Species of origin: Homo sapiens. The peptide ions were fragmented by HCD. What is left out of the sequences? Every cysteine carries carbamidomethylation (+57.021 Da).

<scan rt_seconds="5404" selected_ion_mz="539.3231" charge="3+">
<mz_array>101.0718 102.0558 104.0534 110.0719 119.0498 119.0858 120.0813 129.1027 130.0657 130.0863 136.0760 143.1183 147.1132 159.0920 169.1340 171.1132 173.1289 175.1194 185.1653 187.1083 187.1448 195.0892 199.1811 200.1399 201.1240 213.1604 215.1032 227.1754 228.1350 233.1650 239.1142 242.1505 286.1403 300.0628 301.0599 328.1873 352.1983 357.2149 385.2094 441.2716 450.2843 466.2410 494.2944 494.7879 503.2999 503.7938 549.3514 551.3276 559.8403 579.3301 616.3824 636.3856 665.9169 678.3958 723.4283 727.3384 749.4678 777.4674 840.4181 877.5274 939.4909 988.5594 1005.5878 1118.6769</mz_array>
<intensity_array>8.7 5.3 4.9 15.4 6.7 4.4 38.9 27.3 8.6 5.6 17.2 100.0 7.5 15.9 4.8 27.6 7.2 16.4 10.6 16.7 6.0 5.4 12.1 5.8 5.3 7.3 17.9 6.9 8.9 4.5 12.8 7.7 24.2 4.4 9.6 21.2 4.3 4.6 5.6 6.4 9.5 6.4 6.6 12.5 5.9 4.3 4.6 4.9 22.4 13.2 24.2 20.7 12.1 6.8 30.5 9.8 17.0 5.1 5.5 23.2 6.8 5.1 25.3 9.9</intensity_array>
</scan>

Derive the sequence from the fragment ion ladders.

Precursor neutral mass is 1614.947 Da (m/z 539.3231, charge state 3+).

We read the y series from the C-terminus, starting from water plus a proton (19.018):
y1 175.1194: +156.1016 = R
y3 450.2843: +275.1649 = a gap consistent with F + K
y4 549.3514: +99.0671 = V
y5 636.3856: +87.0342 = S
y6 749.4678: +113.0822 = L/I
y7 877.5274: +128.0596 = Q
y8 1005.5878: +128.0604 = Q
y9 1118.6769: +113.0891 = L/I
Going from the last y ion to the whole peptide (MH+): 497.28 = an unread stretch

b series, N-terminal residue first, counted from a proton (1.007):
b2 171.1132: +170.1059 = a gap consistent with A + V, or G + L/I
b3 286.1403: +115.0271 = D
b4 385.2094: +99.0691 = V

The complement of y 1118.6769 lies 113.08 from b 385.2094: L/I

That gives [170.1059 Da]DVLLQQLSV[275.1649 Da]R; these steps do not settle the rest. Each L may be isoleucine.

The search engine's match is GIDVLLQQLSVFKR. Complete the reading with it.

- GI: calculated 170.106, observed 170.1059
- FK: calculated 275.163, observed 275.1649
Total: 1614.946 Da calculated, 1614.947 Da from the precursor.

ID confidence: very high
Peak assignments:
- 175.1194: y1
- 450.2843: y3
- 549.3514: y4
- 636.3856: y5
- 749.4678: y6
- 877.5274: y7
- 1005.5878: y8
- 503.2999: y8++
- 1118.6769: y9
- 559.8403: y9++
- 616.3824: y10++
- 665.9169: y11++
- 723.4283: y12++
- 171.1132: b2
- 286.1403: b3
- 385.2094: b4
- 988.5594: y8-NH3
- 494.2944: y8-H2O++
- 494.7879: y8-NH3++
- 551.3276: y9-NH3++
- 143.1183: a2
- 357.2149: a4
- 173.1289: internal-LS-CO
- 185.1653: internal-VL-CO
- 187.1083: internal-SV
- 199.1811: internal-LL-CO
- 201.1240: internal-LS
- 213.1604: internal-VL
- 215.1032: internal-DV
- 227.1754: internal-LL
- 242.1505: internal-LQ
- 328.1873: internal-IDV
- 441.2716: internal-IDVL
- 101.0718: immonium Q
- 120.0813: immonium F